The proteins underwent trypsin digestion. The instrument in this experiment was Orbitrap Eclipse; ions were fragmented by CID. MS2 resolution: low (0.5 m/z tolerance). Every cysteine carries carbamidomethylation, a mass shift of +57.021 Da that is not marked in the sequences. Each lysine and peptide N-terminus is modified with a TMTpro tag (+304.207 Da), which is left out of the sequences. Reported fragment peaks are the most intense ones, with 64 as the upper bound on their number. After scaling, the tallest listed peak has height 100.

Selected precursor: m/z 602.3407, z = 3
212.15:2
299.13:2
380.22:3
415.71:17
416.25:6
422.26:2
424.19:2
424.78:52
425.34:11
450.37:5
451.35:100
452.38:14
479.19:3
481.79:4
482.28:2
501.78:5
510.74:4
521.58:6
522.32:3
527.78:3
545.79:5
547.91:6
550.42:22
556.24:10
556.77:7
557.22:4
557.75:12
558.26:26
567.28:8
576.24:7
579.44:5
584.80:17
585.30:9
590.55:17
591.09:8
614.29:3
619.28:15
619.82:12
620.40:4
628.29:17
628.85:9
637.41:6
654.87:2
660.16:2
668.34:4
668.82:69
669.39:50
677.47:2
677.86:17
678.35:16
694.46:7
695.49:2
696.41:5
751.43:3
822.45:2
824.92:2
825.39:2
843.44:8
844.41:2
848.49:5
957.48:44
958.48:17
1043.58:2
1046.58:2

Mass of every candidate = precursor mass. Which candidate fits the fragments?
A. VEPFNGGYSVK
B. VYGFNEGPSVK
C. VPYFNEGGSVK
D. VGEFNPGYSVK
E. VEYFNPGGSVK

E (VEYFNPGGSVK).

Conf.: very strong
Ions assigned:
451.35  y1
550.42  y2
637.41  y3
694.46  y4
751.43  y5
848.49  y6
424.78  y6^2+
481.79  y7^2+
696.41  b3
843.44  b4
957.48  b5
479.19  b5^2+
527.78  b6^2+
556.24  b7^2+
584.80  b8^2+
677.86  b10^2+
677.47  y4-NH3
668.82  b10-H2O^2+
668.34  a3
619.28  b9-H2O^2+ or y3-H2O
452.38  y1 iso1
695.49  y4 iso1
844.41  b4 iso1
958.48  b5 iso1